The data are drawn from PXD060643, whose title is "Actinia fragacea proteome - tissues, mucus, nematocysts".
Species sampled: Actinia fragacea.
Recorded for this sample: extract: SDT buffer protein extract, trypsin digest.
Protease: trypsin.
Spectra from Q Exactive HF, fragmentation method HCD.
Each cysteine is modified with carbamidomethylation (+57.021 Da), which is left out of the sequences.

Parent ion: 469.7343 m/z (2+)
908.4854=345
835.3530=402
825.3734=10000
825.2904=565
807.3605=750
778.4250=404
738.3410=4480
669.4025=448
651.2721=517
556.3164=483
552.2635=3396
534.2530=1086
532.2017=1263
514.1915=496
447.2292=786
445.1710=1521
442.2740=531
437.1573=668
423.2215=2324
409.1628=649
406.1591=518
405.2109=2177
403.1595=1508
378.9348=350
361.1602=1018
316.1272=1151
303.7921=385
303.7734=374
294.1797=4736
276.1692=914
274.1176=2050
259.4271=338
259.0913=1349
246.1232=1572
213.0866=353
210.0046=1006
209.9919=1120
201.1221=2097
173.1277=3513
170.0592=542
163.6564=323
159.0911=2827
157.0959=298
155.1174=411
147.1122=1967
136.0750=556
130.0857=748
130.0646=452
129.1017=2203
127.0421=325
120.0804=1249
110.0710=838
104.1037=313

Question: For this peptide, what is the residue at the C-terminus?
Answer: Lysine, written K.

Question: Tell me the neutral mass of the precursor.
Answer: The neutral mass is 937.454 Da, from (m/z − 1.00728) × 2.

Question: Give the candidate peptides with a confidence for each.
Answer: ISWEEFK
Match confidence: almost certain

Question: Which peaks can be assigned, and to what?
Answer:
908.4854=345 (?)
835.3530=402 (?)
825.3734=10000 (y6)
825.2904=565 (?)
807.3605=750 (y6-H2O)
778.4250=404 (?)
738.3410=4480 (y5)
669.4025=448 (?)
651.2721=517 (?)
556.3164=483 (?)
552.2635=3396 (y4)
534.2530=1086 (y4-H2O)
532.2017=1263 (internal SWEE)
514.1915=496 (?)
447.2292=786 (?)
445.1710=1521 (internal WEE)
442.2740=531 (?)
437.1573=668 (?)
423.2215=2324 (y3)
409.1628=649 (?)
406.1591=518 (internal EEF)
405.2109=2177 (y3-H2O)
403.1595=1508 (internal SWE)
378.9348=350 (?)
361.1602=1018 (y5-NH3++)
316.1272=1151 (internal WE)
303.7921=385 (?)
303.7734=374 (?)
294.1797=4736 (y2)
276.1692=914 (y2-H2O)
274.1176=2050 (internal SW)
259.4271=338 (?)
259.0913=1349 (internal EE)
246.1232=1572 (internal SW-CO)
213.0866=353 (?)
210.0046=1006 (?)
209.9919=1120 (?)
201.1221=2097 (b2)
173.1277=3513 (a2)
170.0592=542 (?)
163.6564=323 (?)
159.0911=2827 (imm W)
157.0959=298 (?)
155.1174=411 (?)
147.1122=1967 (y1)
136.0750=556 (?)
130.0857=748 (y1-NH3)
130.0646=452 (?)
129.1017=2203 (y1-H2O)
127.0421=325 (?)
120.0804=1249 (imm F)
110.0710=838 (?)
104.1037=313 (?)

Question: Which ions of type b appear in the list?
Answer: b2.

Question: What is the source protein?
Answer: Reticulocalbin-2-like (LOC116288785, A0A6P8HFX3, Actinia tenebrosa), residues 198 to 204.

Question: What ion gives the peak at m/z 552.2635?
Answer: The annotation at m/z 552.2635 is y4, which stands for the last 4 residues (EEFK), charge 1+.